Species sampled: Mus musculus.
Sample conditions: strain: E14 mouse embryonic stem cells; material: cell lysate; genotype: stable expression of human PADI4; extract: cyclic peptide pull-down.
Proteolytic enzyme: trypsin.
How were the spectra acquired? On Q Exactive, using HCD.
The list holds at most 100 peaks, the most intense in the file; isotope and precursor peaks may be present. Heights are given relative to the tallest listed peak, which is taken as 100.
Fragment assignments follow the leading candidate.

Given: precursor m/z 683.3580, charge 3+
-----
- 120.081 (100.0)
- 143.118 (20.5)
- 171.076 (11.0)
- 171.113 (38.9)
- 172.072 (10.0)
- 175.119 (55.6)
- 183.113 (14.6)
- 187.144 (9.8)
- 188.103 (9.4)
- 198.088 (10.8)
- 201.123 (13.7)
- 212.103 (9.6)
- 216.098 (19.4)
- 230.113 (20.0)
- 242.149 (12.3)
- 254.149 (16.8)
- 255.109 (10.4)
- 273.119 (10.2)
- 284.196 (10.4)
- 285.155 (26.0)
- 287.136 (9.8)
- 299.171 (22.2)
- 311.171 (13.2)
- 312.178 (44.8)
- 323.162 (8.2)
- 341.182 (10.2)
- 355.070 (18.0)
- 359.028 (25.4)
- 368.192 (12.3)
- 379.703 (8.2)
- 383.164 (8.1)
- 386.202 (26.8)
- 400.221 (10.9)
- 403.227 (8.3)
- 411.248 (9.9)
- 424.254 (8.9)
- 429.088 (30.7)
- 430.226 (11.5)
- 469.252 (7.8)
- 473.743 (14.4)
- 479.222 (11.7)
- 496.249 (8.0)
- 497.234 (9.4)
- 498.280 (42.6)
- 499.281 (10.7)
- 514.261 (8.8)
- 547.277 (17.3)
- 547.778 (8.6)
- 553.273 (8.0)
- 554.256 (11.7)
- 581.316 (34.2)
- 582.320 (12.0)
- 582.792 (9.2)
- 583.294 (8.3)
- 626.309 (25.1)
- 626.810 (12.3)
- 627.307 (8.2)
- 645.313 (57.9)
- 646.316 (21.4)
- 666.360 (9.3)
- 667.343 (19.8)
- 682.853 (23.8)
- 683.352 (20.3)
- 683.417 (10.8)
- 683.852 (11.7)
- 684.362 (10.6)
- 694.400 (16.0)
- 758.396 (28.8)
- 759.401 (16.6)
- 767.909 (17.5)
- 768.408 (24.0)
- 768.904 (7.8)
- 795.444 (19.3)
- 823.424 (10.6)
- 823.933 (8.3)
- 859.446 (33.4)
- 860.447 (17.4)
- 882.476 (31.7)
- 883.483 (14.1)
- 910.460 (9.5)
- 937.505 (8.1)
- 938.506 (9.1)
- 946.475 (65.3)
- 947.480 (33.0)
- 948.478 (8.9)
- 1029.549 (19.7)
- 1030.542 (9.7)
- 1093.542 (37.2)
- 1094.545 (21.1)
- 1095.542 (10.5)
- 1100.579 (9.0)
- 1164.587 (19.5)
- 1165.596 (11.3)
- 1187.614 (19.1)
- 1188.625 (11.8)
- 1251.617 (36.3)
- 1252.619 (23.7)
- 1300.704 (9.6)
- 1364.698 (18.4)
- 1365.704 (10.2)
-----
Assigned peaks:
120.081	immonium F
946.475	y8
645.313	y5
175.119	y1
312.178	y2
498.280	y4
171.113	b2
1093.542	y9
1251.617	y11
581.316	y5-CH4SO
859.446	y7
947.480	y8 iso1
882.476	y8-CH4SO
758.396	y6
386.202	b4
285.155	b3
626.309	y11^2+
768.408	y14^2+ iso1
1252.619	y11 iso1
299.171	QGI internal
646.316	y5 iso1
1094.545	y9 iso1
143.118	a2
230.113	TQ internal
667.343	b7-NH3
1029.549	y9-CH4SO
1164.587	y10
216.098	NT internal
795.444	y7-CH4SO
1187.614	y11-CH4SO
1364.698	y12
767.909	y14^2+
860.447	y7 iso1
547.277	y9^2+
759.401	y6 iso1
694.400	y6-CH4SO
183.113	IS-H2O internal
473.743	y8^2+
883.483	y8-CH4SO iso1
201.123	IS internal
626.810	y11^2+ iso1
368.192	b4-H2O
582.320	y5-CH4SO iso1
1188.625	y11-CH4SO iso1
554.256	b6-NH3
430.226	y7^2+
1165.596	y10 iso1
400.221	TQGI internal
198.088	NT-H2O internal
499.281	y4 iso1
823.424	y15-NH3^2+
1095.542	y9 iso2
284.196	GII internal
255.109	GNT-H2O internal
273.119	GNT internal
1365.704	y12 iso1
172.072	GN internal
411.248	y3
287.136	TQG internal
212.103	TQ-H2O internal
1300.704	y12-CH4SO
497.234	b5-NH3
188.103	NT-CO internal
666.360	b7-H2O
582.792	y10^2+
938.506	b10-NH3
1100.579	y10-CH4SO
948.478	y8 iso2
514.261	b5
547.778	y9^2+ iso1
583.294	y10^2+ iso1
823.933	y15-NH3^2+ iso1
323.162	y5^2+
627.307	y11^2+ iso2
379.703	y6^2+
937.505	b10-H2O
496.249	b5-H2O
553.273	b6-H2O
768.904	y14^2+ iso2
Possible sequences:
1) LGNTQGIISAFSTIM(+15.99)SVHR (0.99)
Elemental formula: C88H146N26O28S
Calculated monoisotopic mass: 2047.0521 Da
Mass error: +0.1 ppm
Share of listed intensity explained: 84%
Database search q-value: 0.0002
Protein match: ATP synthase peripheral stalk subunit OSCP, mitochondrial (Atp5po, Q9DB20)
Position in protein: 118-136
Observed mass: 2047.052 Da
Residues the ladder does not order: L1-G2, G6-I7